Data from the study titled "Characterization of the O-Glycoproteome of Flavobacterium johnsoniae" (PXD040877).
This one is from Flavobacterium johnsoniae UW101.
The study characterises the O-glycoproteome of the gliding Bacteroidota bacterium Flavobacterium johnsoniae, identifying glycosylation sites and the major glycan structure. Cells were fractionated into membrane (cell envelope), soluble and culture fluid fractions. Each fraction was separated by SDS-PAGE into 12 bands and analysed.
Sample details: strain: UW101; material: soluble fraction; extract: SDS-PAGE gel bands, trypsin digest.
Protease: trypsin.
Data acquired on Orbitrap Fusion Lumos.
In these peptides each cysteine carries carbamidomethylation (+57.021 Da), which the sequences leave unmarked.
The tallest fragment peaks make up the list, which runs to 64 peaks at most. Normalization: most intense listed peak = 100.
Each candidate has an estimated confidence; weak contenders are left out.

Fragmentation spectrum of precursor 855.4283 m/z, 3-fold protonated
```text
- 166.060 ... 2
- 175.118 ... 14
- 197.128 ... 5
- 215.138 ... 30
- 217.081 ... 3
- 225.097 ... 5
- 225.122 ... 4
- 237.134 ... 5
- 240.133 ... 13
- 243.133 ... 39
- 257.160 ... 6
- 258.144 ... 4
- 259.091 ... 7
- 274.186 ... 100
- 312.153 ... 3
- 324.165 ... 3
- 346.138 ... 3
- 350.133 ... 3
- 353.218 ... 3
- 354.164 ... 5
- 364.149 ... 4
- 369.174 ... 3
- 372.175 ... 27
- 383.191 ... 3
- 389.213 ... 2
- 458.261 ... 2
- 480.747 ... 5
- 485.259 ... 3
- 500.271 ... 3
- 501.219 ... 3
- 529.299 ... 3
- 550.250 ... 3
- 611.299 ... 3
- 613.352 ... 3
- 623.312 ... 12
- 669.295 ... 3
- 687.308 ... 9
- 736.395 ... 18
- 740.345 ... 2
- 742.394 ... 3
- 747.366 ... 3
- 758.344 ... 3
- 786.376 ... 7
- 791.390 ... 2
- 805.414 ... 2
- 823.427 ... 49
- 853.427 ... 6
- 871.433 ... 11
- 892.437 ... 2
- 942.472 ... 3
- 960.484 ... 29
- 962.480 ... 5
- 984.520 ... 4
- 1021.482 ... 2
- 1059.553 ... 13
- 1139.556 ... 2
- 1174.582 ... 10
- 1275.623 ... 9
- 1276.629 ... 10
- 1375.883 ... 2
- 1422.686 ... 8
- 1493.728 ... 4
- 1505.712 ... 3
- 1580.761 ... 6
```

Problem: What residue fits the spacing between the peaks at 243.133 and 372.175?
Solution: Between the peaks lies a gap of 129.042, matching glutamate (E), for which the residue mass is 129.043.

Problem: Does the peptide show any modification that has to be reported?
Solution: No, none.

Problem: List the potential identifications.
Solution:
  LEELEKELSAFTDVHSLSFDVR, probability 0.99

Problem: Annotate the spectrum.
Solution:
y1	175.118
y2	274.186
y3	389.213
y5	623.312
y6	736.395
y7	823.427
y8	960.484
y8++	480.747
y9	1059.553
y10	1174.582
y11	1275.623
y12	1422.686
y13	1493.728
y13++	747.366
y14	1580.761
b2	243.133
b3	372.175
b4	485.259
b6	742.394
b7	871.433
b8	984.520
y2-NH3	257.160
y7-H2O	805.414
y8-H2O	942.472
b2-H2O	225.122
b3-H2O	354.164
b7-H2O	853.427
b17-H2O++	962.480
a2	215.138
TD internal	217.081
HS internal	225.097
VH internal	237.134
EK-H2O internal	240.133
EK internal	258.144
EE internal	259.091
VHS internal	324.165
FTD-H2O internal	346.138
SFD internal	350.133
FTD internal	364.149
KELS internal	458.261
ELEK internal	500.271
EELE internal	501.219
y11 isotope	1276.629

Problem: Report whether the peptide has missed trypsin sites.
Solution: 1, namely after K6.

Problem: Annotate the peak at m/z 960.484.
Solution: m/z 960.484 is y8: the last 8 residues (HSLSFDVR), charge 1+.

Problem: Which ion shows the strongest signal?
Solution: That peak, m/z 274.186, is y2: the last 2 residues (VR), charge 1+.

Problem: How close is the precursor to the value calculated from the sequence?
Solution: Calculation gives m/z 855.4341, hence an error of -6.8 ppm.